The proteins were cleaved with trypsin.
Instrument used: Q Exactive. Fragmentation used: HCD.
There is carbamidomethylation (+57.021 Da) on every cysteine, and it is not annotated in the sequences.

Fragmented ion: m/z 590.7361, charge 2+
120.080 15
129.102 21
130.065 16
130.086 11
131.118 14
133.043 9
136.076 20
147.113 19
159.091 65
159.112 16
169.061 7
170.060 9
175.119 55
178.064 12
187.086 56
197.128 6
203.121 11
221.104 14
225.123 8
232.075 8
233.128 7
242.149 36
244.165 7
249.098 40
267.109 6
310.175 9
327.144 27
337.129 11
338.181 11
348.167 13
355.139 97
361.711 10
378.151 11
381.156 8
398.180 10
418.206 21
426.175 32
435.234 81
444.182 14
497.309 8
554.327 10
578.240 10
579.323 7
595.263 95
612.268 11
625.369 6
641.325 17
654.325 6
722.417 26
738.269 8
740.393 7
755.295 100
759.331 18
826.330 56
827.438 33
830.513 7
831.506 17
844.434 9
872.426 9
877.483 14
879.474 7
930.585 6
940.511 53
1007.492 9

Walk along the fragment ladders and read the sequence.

The precursor is at m/z 590.7361, its charge is 2+, and its neutral mass is 1179.458 Da.

y ions read from the C-terminal end; the starting point is water plus a proton (19.018):
y1 175.119: +156.101 = R
y2 338.181: +163.062 = Y
y3 435.234: +97.053 = P
y4 595.263: +160.029 = C(+57.02)
y5 755.295: +160.032 = C(+57.02)
y6 826.330: +71.035 = A
Step from the final y ion to the whole peptide (MH+): 354.13 = a gap (residues unknown)

b ladder from the N-terminus, baseline proton = 1.007:
b ion 169.061: +168.054 = a gap (residues unknown)
b ion 355.139: +186.078 = W
b ion 426.175: +71.036 = A

Putting the steps together: (168.054 Da)WACCPYR. This is not a full sequence.

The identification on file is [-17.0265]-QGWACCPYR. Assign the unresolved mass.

168.054: [-17.0265]-QG, 168.053 by calculation
Whole peptide: calculated 1179.459 Da, measured 1179.458.

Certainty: 99%
Peak assignments: y5 755.295, b3 355.139, y4 595.263, y3 435.234, imm W 159.091, y6 826.330, y1 175.119, b4 426.175, a3 327.144, y3-17 418.206, imm Y 136.076, y5(2+) 378.151, b3-18 337.129, y2 338.181, a4 398.180, y4-17 578.240, imm C(cam) 133.043, int AC 232.075, y5-17 738.269, b2 169.061